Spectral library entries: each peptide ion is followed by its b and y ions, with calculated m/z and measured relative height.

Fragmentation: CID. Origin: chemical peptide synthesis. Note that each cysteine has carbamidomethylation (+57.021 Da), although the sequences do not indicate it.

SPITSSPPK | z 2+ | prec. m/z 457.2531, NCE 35
147.11 1 y1 | 185.09 14 b2 | 214.63 1 y4++ | 244.17 5 y2 | 258.14 1 y5++ |
298.18 19 b3 | 308.67 1 y6++ | 341.22 30 y3 | 365.21 18 y7++ | 399.22 17 b4 |
413.74 56 y8++ | 428.25 15 y4 | 486.26 4 b5 | 515.28 46 y5 | 573.29 6 b6 |
616.33 100 y6 | 670.34 2 b7 | 729.41 48 y7 | 767.39 2 b8 | 826.47 1 y8

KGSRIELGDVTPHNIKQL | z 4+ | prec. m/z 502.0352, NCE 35
143.76 1 b4+++ | 181.45 1 b5+++ | 186.12 1 b2 | 194.63 1 y3++ | 215.13 1 b4++ |
224.47 1 b6+++ | 251.17 1 y4++ | 251.49 1 y6+++ | 260.16 8 y2 | 262.16 1 b7+++ |
273.16 1 b3 | 281.17 1 b8+++ | 283.84 1 y7+++ | 308.19 1 y5++ | 317.52 1 y8+++ |
336.20 5 b6++ | 352.53 2 b10+++ | 376.72 6 y6++ | 386.22 3 b11+++ | 388.26 7 y3 |
392.74 5 b7++ | 407.89 4 y11+++ | 418.57 3 b12+++ | 421.25 2 b8++ | 429.26 5 b4 |
445.59 5 y12+++ | 464.25 14 b13+++ | 475.77 5 y8++ | 478.76 41 b9++ | 502.27 1 b14+++ |
525.31 31 y9++ | 526.29 19 y14+++ | 528.30 16 b10++ | 539.96 26 b15+++ | 542.34 2 b5 |
578.82 15 b11++ | 582.82 68 y10++ | 607.34 13 y16+++ | 611.33 10 y11++ | 615.38 26 y5 |
625.35 37 b17+++ | 626.35 100 y17+++ | 667.88 8 y12++ | 671.38 2 b6 | 695.88 5 b13++ |
732.40 1 y13++ | 752.44 7 y6 | 784.47 1 b7 | 809.44 27 b15++ | 841.49 1 b8 |
849.49 10 y7 | 873.49 6 b16++ | 910.50 1 y16++ | 937.52 1 b17++ | 950.54 1 y8 |
956.52 1 b9 | 1049.61 1 y9 | 1055.58 1 b10 | 1156.63 1 b11

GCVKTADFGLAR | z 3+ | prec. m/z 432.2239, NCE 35
175.12 3 y1 | 180.12 2 y3++ | 208.63 3 y4++ | 218.06 24 b2 | 223.12 1 b4++ |
246.16 42 y2 | 273.64 1 b5++ | 282.17 36 y5++ | 309.16 2 b6++ | 317.13 11 b3 |
339.68 5 y6++ | 359.24 31 y3 | 366.67 20 b7++ | 375.20 1 y7++ | 416.26 100 y4 |
425.72 1 y8++ | 440.21 13 b8++ | 445.22 3 b4 | 468.72 10 b9++ | 489.77 42 y9++ |
525.26 12 b10++ | 539.31 81 y10++ | 546.27 2 b5 | 560.78 2 b11++ | 563.33 21 y5 |
617.31 8 b6 | 619.32 1 y11++ | 678.36 5 y6 | 732.33 34 b7 | 749.39 1 y7 |
850.44 1 y8 | 879.40 3 b8 | 936.42 5 b9 | 1049.51 1 b10

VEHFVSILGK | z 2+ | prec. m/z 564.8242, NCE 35
204.13 3 y2 | 229.12 2 b2 | 306.66 1 b5++ | 317.22 3 y3 | 350.18 1 b6++ |
366.18 10 b3 | 382.24 1 y7++ | 430.30 2 y4 | 450.77 100 y8++ | 463.26 1 b8++ |
491.77 1 b9++ | 513.25 5 b4 | 515.29 7 y9++ | 517.33 8 y5 | 612.31 5 b5 |
616.40 14 y6 | 699.35 1 b6 | 763.47 25 y7 | 812.43 2 b7 | 900.53 11 y8 |
925.51 5 b8 | 982.54 2 b9 | 1029.57 1 y9